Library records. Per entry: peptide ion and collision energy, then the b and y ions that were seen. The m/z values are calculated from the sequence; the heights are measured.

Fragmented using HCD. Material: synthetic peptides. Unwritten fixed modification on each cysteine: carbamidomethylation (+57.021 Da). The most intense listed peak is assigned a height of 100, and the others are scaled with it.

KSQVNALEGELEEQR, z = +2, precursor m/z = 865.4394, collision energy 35
175.119 35 (y1)
216.134 11 (b2)
303.178 61 (y2)
344.193 22 (b3)
432.220 30 (y3)
443.261 25 (b4)
464.248 2 (b9^2)
557.304 8 (b5)
561.263 17 (y4)
628.341 11 (b6)
674.347 37 (y5)
741.425 9 (b7)
801.392 4 (y14^2)
803.389 9 (y6)
860.411 100 (y7)
870.468 6 (b8)
927.489 2 (b9)
989.453 77 (y8)
1056.532 5 (b10)
1102.537 75 (y9)
1173.575 56 (y10)
1287.618 82 (y11)
1386.686 23 (y12)
1514.745 3 (y13)
1601.777 2 (y14)

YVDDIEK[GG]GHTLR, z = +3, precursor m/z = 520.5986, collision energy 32
175.119 12 (y1)
263.139 16 (b2)
288.203 8 (y2)
378.166 3 (b3)
389.251 20 (y3)
413.238 14 (y6^2)
477.759 16 (y7^2)
493.193 2 (b4)
526.310 16 (y4)
534.301 31 (y8^2)
583.331 65 (y5)
591.815 23 (y9^2)
649.328 100 (y10^2)
698.863 24 (y11^2)
825.469 28 (y6)
954.512 29 (y7)
1067.596 3 (y8)

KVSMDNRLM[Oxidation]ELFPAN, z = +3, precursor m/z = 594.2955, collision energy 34
133.061 100 (y1)
204.098 10 (y2)
228.171 5 (b2)
301.151 39 (y3)
448.219 2 (y4)
472.753 2 (b8^2)
546.270 7 (b9^2)
561.270 5 (b5)
610.792 43 (b10^2)
667.334 52 (b11^2)
668.322 8 (y11^2)
740.868 38 (b12^2)
789.394 5 (b13^2)
824.913 3 (b14^2)
1220.576 2 (b10)
1333.660 2 (b11)

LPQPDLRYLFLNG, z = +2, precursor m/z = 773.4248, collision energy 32
190.082 22 (y2)
211.144 47 (b2)
303.166 6 (y3)
339.203 49 (b3)
450.235 4 (y4)
492.269 8 (b8^2)
548.811 14 (b9^2)
551.282 8 (b5)
604.327 4 (y10^2)
622.345 51 (b10^2)
678.887 16 (b11^2)
716.883 18 (y12^2)
735.909 6 (b12^2)
820.468 4 (b7)
882.483 4 (y7)
983.531 10 (b8)
995.567 31 (y8)
1096.615 18 (b9)
1110.594 4 (y9)
1207.647 100 (y10)
1243.683 31 (b10)
1335.706 14 (y11)
1356.767 14 (b11)
1432.758 2 (y12)